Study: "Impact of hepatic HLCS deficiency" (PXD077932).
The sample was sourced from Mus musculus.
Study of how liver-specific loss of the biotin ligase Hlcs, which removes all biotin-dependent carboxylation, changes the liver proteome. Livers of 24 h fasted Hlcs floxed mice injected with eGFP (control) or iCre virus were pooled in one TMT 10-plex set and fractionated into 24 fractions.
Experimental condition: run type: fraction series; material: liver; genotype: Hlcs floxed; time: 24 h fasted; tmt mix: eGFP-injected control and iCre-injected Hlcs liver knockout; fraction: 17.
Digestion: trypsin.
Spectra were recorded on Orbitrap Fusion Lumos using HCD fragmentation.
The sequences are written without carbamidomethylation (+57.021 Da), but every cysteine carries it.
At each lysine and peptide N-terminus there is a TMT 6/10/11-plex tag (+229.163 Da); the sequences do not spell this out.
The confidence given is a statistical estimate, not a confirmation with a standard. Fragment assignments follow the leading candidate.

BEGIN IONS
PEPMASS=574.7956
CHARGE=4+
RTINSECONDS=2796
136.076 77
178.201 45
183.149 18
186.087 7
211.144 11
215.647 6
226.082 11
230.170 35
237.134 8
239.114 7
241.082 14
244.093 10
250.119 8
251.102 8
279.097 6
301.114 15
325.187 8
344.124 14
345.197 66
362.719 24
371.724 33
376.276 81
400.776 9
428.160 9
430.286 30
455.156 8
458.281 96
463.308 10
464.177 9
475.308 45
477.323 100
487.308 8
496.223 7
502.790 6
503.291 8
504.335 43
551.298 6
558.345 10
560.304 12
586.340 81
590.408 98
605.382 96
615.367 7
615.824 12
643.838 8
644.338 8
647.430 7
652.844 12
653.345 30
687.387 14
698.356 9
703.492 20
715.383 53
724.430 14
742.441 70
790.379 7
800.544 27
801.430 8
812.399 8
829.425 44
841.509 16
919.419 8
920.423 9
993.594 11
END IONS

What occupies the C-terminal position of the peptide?
Lysine [K].

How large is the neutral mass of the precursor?
2295.153 Da = 4 × (m/z − 1.00728).

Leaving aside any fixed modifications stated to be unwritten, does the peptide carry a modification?
The answer is no.

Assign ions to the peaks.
{"376.276": "y1 +K", "504.335": "y2 +Q", "605.382": "y3 +T", "742.441": "y4 +H", "371.724": "y4(2+)", "841.509": "y5 +V", "502.790": "y6(2+) +Y", "560.304": "y7(2+) +D", "652.844": "y9(2+) +GQ", "345.197": "b1 +D", "458.281": "b2 +I", "586.340": "b3 +Q", "715.383": "b4 +E", "829.425": "b5 +N", "487.308": "y2-NH3", "724.430": "y4-H2O", "362.719": "y4-H2O(2+)", "551.298": "y7-H2O(2+)", "615.824": "y8-NH3(2+)", "643.838": "y9-H2O(2+)", "698.356": "b4-NH3", "812.399": "b5-NH3", "430.286": "a2", "558.345": "a3", "687.387": "a4", "801.430": "a5", "186.087": "internal GQ", "226.082": "internal EN-H2O", "237.134": "internal VH", "239.114": "internal HT", "244.093": "internal EN", "251.102": "internal DY-CO", "279.097": "internal DY", "301.114": "internal GQD", "464.177": "internal ENYG", "136.076": "immonium Y", "230.170": "intact tag", "644.338": "y9-H2O(2+) iso1"}

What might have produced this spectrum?
1. DIQENYGQDYVHTQK	0.99

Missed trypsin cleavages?
It has none.

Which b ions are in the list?
b1, b2, b3, b4 and b5.

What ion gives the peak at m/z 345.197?
m/z 345.197, ion b1, the first residue (D), charge 1+.